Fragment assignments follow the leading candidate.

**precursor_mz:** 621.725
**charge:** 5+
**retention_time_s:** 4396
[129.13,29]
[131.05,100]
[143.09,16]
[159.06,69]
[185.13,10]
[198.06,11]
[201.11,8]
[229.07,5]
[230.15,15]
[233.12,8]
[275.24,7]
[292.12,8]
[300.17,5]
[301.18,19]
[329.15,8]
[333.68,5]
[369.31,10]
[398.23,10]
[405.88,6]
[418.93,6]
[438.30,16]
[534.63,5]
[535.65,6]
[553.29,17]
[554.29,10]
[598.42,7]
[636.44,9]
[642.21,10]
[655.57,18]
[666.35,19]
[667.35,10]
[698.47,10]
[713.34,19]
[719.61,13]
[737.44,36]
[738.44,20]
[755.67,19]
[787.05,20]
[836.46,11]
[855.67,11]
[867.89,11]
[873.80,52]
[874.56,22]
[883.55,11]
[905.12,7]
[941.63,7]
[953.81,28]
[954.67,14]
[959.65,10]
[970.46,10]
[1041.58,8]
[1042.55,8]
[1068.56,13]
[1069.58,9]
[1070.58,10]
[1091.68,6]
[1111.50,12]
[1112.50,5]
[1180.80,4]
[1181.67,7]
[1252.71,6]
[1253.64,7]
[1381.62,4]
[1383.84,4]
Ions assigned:
  129.13 y1-H2O+
  131.05 a2+
  159.06 b2+
  230.15 b3+
  275.24 y2+
  300.17 b4-NH3+
  333.68 y5++
  369.31 y6++
  418.93 y7++
  438.30 y3+
  553.29 y4+
  642.21 b19+++
  666.35 y5+
  667.35 y5+ isotope
  698.47 b14++
  737.44 y6+
  738.44 y6+ isotope
  755.67 y13++
  787.05 y21+++
  836.46 y7+
  855.67 y15++
  873.80 y23+++
  905.12 y16++
  1068.56 y9+
  1069.58 y9+ isotope
  1070.58 b21++
  1111.50 y20++
  1181.67 y10+
  1252.71 y11+
  1381.62 y12+
Putative IDs:
- SAASGIPYHSEVPVSLKEAICEVALDYKK | 99%
Formula: C139H222N34O44S; Explained intensity: 62%; Bonds covered: 19 of 28; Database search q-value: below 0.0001; Observed mass: 3103.589 Da; Order not fixed by the main ion series: S1-A2, S4-I6, P7-Y8, S10-P13, S15-L16

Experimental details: Sampled organism(s): Mus musculus. Protein digestion was performed with trypsin. The fragmentation method was HCD, and the measurements were made on Orbitrap Fusion. Fragment tolerance: 0.5 m/z.